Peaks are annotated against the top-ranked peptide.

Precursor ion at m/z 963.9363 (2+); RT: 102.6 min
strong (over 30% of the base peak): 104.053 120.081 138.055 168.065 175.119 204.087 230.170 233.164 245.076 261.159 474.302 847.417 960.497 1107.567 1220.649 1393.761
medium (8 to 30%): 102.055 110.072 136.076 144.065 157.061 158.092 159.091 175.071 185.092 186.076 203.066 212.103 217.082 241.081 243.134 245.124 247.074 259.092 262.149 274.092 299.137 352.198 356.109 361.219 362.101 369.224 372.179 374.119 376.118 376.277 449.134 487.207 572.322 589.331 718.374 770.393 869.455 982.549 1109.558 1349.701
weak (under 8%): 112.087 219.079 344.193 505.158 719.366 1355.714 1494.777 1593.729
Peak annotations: {"175.12": "y1", "262.15": "y2", "361.22": "y3", "474.30": "y4", "589.33": "y5", "718.37": "y6", "847.42": "y7", "960.50": "y8", "1107.57": "y9", "1220.65": "y10", "1349.70": "y11", "203.07": "b2", "449.13": "b4", "158.09": "y1-NH3", "245.12": "y2-NH3", "344.19": "y3-NH3", "175.07": "a2", "217.08": "internal-DE-CO", "219.08": "internal-DM-CO", "233.16": "internal-LF-CO", "241.08": "internal-EE-H2O", "243.13": "internal-EL", "245.08": "internal-DE", "247.07": "internal-DM", "259.09": "internal-EE", "261.16": "internal-LF", "356.11": "internal-DEE-H2O", "362.10": "internal-DMD", "372.18": "internal-EEL", "374.12": "internal-DEE", "376.12": "internal-MDE", "487.21": "internal-DEEL", "505.16": "internal-MDEE", "102.06": "E immonium", "104.05": "M immonium", "112.09": "R-NH3 immonium", "120.08": "F immonium"}
Rank 1: SDMDEELFLEEDIVSR (99%)
Chemical formula: C81H127N19O33S | Protein match: Complement C3 (C3, A0A8C0NYP3) | Residues: 799-814 | Order not fixed by the main ion series: S1-D2, M3-D4

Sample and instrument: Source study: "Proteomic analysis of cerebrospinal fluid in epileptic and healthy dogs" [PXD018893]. Organism of origin: Canis lupus familiaris. Experimental condition: material: cerebrospinal fluid. The digesting enzyme was trypsin. These spectra were measured on Q Exactive Plus.